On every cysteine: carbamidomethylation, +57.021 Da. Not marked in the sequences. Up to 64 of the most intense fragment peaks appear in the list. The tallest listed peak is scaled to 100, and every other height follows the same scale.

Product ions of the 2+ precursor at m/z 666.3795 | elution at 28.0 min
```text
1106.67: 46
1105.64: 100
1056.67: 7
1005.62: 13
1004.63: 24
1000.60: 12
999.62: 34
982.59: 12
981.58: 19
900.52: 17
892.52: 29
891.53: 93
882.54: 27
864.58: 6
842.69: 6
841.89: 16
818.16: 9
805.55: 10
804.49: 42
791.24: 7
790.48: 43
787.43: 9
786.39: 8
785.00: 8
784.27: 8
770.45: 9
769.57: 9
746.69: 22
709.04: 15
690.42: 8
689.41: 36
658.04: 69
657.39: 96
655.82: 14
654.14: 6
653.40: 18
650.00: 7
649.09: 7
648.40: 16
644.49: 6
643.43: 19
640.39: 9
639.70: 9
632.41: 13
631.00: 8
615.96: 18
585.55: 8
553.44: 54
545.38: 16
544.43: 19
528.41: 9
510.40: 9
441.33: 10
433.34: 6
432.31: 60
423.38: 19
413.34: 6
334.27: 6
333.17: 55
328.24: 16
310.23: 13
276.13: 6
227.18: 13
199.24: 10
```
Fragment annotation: {"a2": 199.24, "b2": 227.18, "y2": 276.13, "b3-H2O": 310.23, "b3": 328.24, "y3": 333.17, "a4": 413.34, "b4-H2O": 423.38, "y4": 432.31, "y4 13C": 433.34, "b4": 441.33, "b5-H2O": 510.40, "b5": 528.41, "y5": 545.38, "y11++": 553.44, "y6": 632.41, "b6": 643.43, "b6 13C": 644.49, "prec-H2O++": 657.39, "y7": 689.41, "y7 13C": 690.42, "b8": 787.43, "y8": 804.49, "y8 13C": 805.55, "b9-H2O": 882.54, "y9": 891.53, "y9 13C": 892.52, "b9": 900.52, "b10-H2O": 981.58, "b10-H2O 13C": 982.59, "b10": 999.62, "b10 13C": 1000.60, "y10": 1004.63, "y10 13C": 1005.62, "b11": 1056.67, "y11": 1105.64, "y11 13C": 1106.67}
Sequence: IITLSDGSIVGTR (confidence 0.99)
Precursor mass error: -0.9 ppm | Share of listed intensity explained: 72% | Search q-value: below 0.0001 | Protein match: ABC transporter ATP-binding protein (B2M23_15265, A0AAC9QVK0) | Residues: 216-228 | Protein's organism: Eubacterium limosum

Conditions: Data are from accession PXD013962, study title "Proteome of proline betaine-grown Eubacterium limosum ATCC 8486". Sample origin: Eubacterium limosum. Anaerobic cultures harvested at OD600 0.45; cryogrinding, RIPA and urea/thiourea lysis, TCA precipitation, trypsin digestion; 2D LC (high-pH C18, 8 fractions, then low-pH C18) on Orbitrap Fusion with CID/ETD ion-trap MS2. Experimental condition: strain: ATCC 8486; material: cells; medium: defined medium with 50 mM proline betaine; treatment: growth substrate proline betaine. For digestion, trypsin was used. For these measurements the instrument was Orbitrap Fusion. MS2 resolution: low (0.5 m/z tolerance).